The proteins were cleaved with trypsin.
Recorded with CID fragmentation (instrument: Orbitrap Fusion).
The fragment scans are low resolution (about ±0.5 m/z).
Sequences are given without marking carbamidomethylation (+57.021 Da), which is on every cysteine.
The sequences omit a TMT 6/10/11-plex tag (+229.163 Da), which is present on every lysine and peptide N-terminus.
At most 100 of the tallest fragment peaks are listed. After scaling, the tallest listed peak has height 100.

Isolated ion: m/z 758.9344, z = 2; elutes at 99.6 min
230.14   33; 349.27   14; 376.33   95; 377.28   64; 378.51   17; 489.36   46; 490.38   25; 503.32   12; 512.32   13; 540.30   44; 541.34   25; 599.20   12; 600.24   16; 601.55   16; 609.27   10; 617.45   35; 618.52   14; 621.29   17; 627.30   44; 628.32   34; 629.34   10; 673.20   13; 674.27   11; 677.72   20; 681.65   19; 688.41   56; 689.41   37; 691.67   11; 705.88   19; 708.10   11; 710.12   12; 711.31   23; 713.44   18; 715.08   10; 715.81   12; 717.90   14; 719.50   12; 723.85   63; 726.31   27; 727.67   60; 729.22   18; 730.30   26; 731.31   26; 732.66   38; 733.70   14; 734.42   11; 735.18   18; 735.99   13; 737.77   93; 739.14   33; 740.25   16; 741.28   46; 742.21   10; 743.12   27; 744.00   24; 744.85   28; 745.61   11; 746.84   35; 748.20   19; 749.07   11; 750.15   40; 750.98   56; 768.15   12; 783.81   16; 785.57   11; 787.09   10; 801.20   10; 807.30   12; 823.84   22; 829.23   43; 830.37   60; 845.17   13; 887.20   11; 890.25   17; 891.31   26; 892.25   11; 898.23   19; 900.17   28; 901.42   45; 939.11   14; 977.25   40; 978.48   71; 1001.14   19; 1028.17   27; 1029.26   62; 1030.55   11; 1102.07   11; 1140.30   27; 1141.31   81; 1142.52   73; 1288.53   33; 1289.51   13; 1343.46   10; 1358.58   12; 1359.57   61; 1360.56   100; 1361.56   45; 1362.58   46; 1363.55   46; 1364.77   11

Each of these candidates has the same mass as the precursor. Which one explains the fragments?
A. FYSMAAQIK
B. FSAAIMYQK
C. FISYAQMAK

FYSMAAQIK, listed as A.

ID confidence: 0.99
Fragment annotation: 349.27 a1+ | 376.33 y1+ | 489.36 y2+ | 512.32 a2+ | 540.30 b2+ | 609.27 b3-H2O+ | 617.45 y3+ | 618.52 y3+ iso1 | 627.30 b3+ | 688.41 y4+ | 750.15 prec-H2O++ | 829.23 b5+ | 977.25 y7+